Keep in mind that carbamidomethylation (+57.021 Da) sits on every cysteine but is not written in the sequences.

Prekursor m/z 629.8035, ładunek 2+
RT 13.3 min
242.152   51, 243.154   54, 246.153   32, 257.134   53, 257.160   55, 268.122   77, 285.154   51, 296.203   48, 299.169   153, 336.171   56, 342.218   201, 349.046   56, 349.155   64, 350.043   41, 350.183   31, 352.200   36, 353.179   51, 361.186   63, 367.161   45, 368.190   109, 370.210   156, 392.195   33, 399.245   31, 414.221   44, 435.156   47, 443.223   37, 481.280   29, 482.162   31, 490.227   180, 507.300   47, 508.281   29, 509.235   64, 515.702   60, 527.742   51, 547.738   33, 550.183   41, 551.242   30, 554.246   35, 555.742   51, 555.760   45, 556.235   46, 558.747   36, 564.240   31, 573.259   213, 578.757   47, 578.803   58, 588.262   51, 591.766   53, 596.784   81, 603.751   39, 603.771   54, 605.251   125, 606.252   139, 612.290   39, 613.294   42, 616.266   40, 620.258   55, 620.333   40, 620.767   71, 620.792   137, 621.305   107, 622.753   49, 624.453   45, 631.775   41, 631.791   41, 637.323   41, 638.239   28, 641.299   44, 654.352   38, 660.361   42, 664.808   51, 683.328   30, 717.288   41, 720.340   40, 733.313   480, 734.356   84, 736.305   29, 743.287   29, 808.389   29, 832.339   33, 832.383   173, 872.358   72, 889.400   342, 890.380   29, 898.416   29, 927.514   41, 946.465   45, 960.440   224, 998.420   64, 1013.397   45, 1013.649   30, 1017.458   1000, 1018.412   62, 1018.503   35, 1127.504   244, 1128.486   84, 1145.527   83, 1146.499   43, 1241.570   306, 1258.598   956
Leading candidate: LQGAGVQDEDAR, 99%
Elemental formula: C50H83N17O21
Calculated monoisotopic mass: 1257.5949 Da
Precursor mass error: -2.0 ppm
Share of listed intensity explained: 57%
Bonds covered: 10 of 11
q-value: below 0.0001
From protein: histidine kinase (narX, A0A0H3CCY4)
Location: 154-165
Taxon: Caulobacter vibrioides
Residues the ladder does not order: A11-R12
Peak assignments: y2 +AR 246.153; y3 +D 361.186; y4 +E 490.227; y5 +D 605.251; y6 +Q 733.313; y6++ 367.161; y7 +V 832.383; y8 +G 889.400; y9 +A 960.440; y10 +G 1017.458; y10++ 509.235; y11 +Q 1145.527; y11++ 573.259; b2 +LQ 242.152; b3 +G 299.169; b4 +A 370.210; b7 +GVQ 654.352; b9 +DE 898.416; y8-NH3 872.358; y11-H2O 1127.504; y11-NH3 1128.486; b4-H2O 352.200; b4-NH3 353.179; b6-H2O 508.281; b7-NH3 637.323; prec-H2O++ 620.792; prec 1258.598; int(GVQ) 285.154

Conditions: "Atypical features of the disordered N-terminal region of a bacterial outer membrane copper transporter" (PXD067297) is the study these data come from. The sample derives from Caulobacter vibrioides NA1000. Sample conditions: strain: NA1000; medium: PYE. Enzymatic digestion was performed using trypsin. The instrument used was timsTOF Pro.